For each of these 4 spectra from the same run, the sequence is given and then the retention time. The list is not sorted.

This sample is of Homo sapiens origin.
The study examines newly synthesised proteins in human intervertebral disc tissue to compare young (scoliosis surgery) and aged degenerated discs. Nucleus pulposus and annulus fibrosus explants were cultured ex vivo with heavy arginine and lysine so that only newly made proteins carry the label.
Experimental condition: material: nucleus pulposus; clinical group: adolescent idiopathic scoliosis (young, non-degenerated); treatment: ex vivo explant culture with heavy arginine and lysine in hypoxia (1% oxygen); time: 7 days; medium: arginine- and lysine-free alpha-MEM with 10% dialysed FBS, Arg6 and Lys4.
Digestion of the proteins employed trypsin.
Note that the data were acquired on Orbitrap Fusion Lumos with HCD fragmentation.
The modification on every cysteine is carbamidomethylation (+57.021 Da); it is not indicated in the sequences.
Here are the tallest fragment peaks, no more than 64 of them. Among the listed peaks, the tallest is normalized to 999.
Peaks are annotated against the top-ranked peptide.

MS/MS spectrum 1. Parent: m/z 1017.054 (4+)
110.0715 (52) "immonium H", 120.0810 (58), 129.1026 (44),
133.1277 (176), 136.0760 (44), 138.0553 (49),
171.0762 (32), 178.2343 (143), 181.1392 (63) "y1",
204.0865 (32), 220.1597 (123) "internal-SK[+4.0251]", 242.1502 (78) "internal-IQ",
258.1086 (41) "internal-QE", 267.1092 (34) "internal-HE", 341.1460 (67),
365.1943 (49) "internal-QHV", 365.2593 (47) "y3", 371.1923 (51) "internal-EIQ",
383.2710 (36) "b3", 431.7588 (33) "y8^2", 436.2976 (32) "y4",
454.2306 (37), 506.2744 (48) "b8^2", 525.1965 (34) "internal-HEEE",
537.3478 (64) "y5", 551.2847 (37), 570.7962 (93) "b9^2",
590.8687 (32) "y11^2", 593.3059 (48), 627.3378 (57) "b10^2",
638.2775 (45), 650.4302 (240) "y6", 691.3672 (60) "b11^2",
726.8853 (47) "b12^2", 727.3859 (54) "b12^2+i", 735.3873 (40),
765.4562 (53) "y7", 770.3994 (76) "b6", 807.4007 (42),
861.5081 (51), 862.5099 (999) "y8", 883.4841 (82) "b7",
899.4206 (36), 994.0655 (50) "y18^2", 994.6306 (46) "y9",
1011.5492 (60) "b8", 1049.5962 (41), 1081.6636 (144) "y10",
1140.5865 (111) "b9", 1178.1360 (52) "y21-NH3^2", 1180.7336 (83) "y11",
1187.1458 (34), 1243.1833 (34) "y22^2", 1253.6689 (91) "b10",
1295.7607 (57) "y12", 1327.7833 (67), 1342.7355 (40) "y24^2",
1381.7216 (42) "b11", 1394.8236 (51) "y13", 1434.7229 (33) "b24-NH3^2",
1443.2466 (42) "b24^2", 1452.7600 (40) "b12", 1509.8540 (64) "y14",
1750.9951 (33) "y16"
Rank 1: K[+4.0251]LHEEEIQELQAQIQEQHVQIDVDVSK[+4.0251]PDLTAALR[+6.0201], secure
Eluted at 111.0 min

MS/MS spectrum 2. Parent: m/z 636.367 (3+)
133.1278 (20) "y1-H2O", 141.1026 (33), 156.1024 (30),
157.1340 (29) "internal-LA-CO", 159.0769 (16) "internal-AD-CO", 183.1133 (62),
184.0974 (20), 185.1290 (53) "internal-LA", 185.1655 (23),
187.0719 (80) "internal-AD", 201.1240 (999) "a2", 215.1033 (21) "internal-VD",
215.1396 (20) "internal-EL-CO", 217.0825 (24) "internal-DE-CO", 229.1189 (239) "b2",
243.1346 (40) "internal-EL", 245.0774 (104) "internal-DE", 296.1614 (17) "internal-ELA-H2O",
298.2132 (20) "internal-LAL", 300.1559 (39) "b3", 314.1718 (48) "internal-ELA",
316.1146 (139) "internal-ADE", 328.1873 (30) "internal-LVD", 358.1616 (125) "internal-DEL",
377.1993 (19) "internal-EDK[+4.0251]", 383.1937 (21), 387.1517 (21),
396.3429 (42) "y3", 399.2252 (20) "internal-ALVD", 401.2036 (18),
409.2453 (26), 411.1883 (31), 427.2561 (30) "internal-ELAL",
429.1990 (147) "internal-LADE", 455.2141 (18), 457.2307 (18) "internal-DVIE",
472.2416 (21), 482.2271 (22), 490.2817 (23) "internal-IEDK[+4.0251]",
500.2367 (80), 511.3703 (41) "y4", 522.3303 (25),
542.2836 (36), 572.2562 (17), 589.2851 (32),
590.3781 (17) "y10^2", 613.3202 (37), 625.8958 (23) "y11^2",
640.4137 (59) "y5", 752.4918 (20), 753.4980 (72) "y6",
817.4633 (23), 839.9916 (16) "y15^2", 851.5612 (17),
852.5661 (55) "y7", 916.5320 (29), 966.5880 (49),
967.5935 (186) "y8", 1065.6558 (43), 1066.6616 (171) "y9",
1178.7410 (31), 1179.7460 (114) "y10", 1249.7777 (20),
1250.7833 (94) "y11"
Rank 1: DLADELALVDVIEDK[+4.0251]LK[+4.0251], secure
Eluted at 147.4 min

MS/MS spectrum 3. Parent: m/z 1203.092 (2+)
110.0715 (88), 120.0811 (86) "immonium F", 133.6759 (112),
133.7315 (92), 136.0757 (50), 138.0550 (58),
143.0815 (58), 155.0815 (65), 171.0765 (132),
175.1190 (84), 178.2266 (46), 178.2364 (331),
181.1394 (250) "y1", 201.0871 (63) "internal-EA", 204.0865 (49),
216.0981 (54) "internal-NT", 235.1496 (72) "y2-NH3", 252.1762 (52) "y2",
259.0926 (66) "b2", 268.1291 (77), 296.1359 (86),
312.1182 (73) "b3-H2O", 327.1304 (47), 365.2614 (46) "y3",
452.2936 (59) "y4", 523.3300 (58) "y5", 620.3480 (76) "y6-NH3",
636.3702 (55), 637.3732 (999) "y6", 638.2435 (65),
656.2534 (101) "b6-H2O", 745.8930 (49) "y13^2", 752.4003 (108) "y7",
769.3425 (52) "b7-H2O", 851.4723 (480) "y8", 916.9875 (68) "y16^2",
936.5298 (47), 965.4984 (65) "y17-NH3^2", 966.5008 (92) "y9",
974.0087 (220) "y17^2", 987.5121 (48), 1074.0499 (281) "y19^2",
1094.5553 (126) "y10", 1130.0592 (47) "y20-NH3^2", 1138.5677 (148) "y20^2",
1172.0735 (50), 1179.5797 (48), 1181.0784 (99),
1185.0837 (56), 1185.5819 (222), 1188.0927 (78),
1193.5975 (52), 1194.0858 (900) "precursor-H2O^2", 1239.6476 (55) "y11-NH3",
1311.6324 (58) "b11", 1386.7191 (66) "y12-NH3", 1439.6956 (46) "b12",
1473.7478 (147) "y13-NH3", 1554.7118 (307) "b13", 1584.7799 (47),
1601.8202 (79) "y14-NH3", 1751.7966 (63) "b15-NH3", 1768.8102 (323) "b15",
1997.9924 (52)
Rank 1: EEAENTLQSFR[+6.0201]QDVDNASLAR[+6.0201], secure
Eluted at 88.6 min

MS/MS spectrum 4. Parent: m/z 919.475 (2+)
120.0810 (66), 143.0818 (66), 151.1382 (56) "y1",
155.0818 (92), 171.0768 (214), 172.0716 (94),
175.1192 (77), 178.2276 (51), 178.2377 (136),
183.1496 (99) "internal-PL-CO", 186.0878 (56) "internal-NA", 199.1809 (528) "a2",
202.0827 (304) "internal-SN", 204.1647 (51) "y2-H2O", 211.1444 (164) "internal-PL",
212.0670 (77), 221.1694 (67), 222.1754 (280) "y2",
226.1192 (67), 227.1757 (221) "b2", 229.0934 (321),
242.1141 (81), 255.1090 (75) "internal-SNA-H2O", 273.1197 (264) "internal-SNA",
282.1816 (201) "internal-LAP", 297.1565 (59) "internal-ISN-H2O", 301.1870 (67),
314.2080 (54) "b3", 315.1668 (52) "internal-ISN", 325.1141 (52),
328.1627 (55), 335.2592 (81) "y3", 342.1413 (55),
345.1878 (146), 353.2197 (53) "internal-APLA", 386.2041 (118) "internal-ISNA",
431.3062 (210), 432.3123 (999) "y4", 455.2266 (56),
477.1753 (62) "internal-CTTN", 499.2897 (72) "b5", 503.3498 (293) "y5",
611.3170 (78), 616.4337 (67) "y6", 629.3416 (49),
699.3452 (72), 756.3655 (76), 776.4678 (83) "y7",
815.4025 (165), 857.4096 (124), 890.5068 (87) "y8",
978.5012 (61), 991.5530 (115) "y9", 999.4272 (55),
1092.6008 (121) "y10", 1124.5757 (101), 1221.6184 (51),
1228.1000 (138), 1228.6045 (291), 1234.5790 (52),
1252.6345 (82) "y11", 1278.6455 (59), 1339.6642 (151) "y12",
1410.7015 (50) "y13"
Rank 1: IISNASCTTNCLAPLAK[+4.0251], secure
Eluted at 52.2 min